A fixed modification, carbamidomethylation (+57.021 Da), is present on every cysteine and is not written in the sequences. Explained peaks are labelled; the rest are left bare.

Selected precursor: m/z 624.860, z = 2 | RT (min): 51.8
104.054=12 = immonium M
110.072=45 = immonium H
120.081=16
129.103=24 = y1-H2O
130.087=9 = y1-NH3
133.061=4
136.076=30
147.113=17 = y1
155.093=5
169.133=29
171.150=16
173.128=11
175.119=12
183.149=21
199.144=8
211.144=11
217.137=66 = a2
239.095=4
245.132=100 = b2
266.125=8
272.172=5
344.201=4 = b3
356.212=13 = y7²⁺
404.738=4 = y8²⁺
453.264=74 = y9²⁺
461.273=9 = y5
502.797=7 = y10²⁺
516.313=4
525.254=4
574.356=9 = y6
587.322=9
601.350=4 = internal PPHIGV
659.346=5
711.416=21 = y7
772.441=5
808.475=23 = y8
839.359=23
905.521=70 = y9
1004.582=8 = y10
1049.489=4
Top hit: IMVPPHIGVGTK, near certain, 99%
Modifications: none; Chemical formula: C57H97N15O14S; Matched intensity: 69%; Bonds covered: 7 of 11; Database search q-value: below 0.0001; Residues the ladder does not order: I1-M2, G8-T11

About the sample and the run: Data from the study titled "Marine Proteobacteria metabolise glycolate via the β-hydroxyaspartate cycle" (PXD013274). Source organism: Paracoccus denitrificans PD1222. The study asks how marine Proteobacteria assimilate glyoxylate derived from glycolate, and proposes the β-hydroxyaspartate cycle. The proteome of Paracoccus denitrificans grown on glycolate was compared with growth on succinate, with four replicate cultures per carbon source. Recorded for this sample: strain: PD1222; material: cells; time: mid-exponential phase; extract: SDS lysate, tryptic peptides (SP3). The enzyme used for digestion was trypsin. The measurements were made on Q Exactive.